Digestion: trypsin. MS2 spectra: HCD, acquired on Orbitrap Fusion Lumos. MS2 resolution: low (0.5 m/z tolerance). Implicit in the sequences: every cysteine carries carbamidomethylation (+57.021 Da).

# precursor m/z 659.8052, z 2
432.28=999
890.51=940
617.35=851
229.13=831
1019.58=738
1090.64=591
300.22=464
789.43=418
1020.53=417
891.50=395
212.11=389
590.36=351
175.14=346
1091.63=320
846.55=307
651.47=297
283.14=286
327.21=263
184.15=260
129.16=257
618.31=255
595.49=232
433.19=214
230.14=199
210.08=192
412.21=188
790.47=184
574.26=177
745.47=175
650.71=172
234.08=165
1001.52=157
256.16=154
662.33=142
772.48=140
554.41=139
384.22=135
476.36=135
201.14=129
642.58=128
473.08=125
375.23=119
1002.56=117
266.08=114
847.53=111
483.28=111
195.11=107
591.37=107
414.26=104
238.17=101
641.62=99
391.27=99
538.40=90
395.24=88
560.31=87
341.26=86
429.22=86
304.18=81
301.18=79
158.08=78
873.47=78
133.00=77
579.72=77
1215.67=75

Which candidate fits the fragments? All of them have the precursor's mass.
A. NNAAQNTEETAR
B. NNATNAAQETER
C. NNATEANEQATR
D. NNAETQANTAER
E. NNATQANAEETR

Answer: D, NNAETQANTAER. b and y ion matches: 6 for A, 7 for B, 7 for C, 13 for D and 7 for E.

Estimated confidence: secure, 99%
Annotation:
158.08 → y1-NH3
175.14 → y1
201.14 → a2
212.11 → b2-NH3
229.13 → b2
283.14 → b3-NH3
300.22 → b3
304.18 → y2
375.23 → y3
395.24 → y7++
412.21 → b4-NH3
429.22 → b4
476.36 → y4
590.36 → y5
591.37 → y5 isotope
789.43 → y7
790.47 → y7 isotope
873.47 → y8-NH3
890.51 → y8
891.50 → y8 isotope
1001.52 → y9-H2O
1019.58 → y9
1020.53 → y9 isotope
1090.64 → y10
1091.63 → y10 isotope